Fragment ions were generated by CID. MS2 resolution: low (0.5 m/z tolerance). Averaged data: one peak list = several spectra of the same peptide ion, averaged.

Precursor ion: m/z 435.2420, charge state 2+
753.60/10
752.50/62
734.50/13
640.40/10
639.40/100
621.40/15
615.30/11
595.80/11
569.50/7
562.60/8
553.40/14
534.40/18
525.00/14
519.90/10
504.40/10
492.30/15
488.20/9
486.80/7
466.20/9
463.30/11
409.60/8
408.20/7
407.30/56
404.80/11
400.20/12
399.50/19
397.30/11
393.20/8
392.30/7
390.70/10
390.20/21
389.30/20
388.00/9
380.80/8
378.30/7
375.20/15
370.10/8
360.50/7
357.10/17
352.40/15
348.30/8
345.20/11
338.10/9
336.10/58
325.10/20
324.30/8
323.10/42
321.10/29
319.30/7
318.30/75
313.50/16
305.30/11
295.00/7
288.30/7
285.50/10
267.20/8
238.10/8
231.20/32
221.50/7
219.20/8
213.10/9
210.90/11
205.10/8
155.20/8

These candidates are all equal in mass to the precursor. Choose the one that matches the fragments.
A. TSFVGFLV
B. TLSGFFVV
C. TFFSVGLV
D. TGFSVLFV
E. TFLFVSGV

A

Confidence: fairly high, 90%
Assigned peaks:
- 639.40: b(6)
- 752.50: b(7)
- 336.10: b(3)
- 231.20: y(2)
- 534.40: y(5)
- 621.40: b(6)-H2O
- 492.30: b(5)
- 734.50: b(7)-H2O
- 640.40: b(6) isotope
- 753.60: b(7) isotope
- 378.30: y(3)